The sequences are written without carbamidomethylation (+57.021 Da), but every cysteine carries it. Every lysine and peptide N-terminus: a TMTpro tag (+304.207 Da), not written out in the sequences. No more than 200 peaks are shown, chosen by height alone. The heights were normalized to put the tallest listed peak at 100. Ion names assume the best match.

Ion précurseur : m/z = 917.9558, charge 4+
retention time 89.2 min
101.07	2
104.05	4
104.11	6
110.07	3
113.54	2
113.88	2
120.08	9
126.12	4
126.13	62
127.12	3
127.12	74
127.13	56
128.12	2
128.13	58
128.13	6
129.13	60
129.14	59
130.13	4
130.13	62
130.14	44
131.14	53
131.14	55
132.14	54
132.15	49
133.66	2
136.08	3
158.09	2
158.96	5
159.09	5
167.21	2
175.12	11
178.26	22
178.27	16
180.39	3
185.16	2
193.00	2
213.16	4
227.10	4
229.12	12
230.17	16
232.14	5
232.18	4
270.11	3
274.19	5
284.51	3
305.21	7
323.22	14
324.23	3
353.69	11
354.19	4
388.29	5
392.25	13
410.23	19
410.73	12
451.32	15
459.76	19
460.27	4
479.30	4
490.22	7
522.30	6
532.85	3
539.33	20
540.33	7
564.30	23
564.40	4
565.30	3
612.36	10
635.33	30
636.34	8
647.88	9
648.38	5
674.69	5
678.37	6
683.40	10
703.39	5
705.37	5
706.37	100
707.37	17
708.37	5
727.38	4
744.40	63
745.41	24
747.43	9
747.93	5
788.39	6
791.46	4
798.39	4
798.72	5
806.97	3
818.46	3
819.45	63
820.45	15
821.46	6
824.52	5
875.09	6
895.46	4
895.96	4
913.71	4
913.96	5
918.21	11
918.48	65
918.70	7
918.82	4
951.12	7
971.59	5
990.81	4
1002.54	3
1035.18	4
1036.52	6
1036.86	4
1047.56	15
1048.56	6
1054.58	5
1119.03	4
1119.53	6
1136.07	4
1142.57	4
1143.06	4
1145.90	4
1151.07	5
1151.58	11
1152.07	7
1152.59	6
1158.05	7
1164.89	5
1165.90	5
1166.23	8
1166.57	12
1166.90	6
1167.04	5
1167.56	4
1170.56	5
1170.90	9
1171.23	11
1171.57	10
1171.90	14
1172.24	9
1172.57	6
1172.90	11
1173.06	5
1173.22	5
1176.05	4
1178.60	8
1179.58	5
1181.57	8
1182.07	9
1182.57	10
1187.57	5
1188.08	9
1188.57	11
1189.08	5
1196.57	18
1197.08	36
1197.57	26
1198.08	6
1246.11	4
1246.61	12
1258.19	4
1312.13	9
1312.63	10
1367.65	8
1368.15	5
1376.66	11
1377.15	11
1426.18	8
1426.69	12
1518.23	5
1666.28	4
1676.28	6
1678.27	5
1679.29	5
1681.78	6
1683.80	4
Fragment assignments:
175.12 → y1 +R
232.14 → y2 +G
539.33 → y5 +PPL
1151.58 → y10
1119.53 → y16(2+)
1196.57 → y18(2+) +PG
1246.11 → y19(2+) +V
392.25 → b1 +S
564.30 → b3 +GD
635.33 → b4 +A
706.37 → b5 +A
819.45 → b6 +I
1047.56 → b8 +VE
1178.60 → b9 +M
1376.66 → b20(2+)
158.09 → y1-17
522.30 → y5-17
1187.57 → y18-18(2+)
1188.08 → y18-17(2+)
1367.65 → b20-18(2+)
678.37 → a5
791.46 → a6
913.71 → prec-17(4+)
101.07 → Q immonium
104.05 → M immonium
120.08 → F immonium
136.08 → Y immonium
305.21 → tag ion
126.12 → reporter
126.13 → reporter
127.12 → reporter
127.12 → reporter
127.13 → reporter
128.12 → reporter
128.13 → reporter
128.13 → reporter
129.13 → reporter
129.14 → reporter
130.13 → reporter
130.13 → reporter
130.14 → reporter
131.14 → reporter
131.14 → reporter
132.14 → reporter
132.15 → reporter
540.33 → y5 iso1
565.30 → b3 iso1
636.34 → b4 iso1
707.37 → b5 iso1
708.37 → b5 iso2
820.45 → b6 iso1
821.46 → b6 iso2
913.96 → prec-17(4+) iso1
1048.56 → b8 iso1
1188.57 → y18-17(2+) iso1
1189.08 → y18-17(2+) iso2
1197.08 → y18(2+) iso1
1197.57 → y18(2+) iso2
1198.08 → y18(2+) iso3
1368.15 → b20-18(2+) iso1
1377.15 → b20(2+) iso1
Best match: SGDAAIVEMVPGKPMCVESFSQYPPLGR, carrying a calcium ion in place of two protons (+37.947 Da) at an undetermined site
Posterior probability: 90%
Neutral mass: 3667.794 Da

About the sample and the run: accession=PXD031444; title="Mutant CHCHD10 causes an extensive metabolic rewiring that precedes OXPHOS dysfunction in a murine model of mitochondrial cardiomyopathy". Organism of origin: Mus musculus. Sample conditions: material: heart. Proteins were digested with trypsin. These are HCD spectra acquired on Orbitrap Fusion Lumos.